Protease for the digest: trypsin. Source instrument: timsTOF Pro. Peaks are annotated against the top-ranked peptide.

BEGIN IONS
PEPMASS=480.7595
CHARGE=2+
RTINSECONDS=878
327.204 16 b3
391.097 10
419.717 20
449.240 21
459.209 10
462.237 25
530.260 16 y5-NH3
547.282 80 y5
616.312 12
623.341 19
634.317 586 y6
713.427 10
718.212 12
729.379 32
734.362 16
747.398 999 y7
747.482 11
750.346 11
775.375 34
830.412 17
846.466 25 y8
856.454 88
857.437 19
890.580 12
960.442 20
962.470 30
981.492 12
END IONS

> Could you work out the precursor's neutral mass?
959.504 Da, which is the difference m/z − 1.00728 multiplied by 2.

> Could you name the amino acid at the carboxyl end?
Arginine (R).

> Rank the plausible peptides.
NVISGSLDR, high, 99%

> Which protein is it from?
General transcriptional corepressor tupA (AM587_10003951, A0A0W8CEQ6), residues 616 to 624; it is shared, with other genes numbering 2.

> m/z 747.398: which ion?
That's y7 at m/z 747.398, in other words the last 7 residues (ISGSLDR), charge 1+.

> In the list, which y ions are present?
y5, y6, y7 and y8.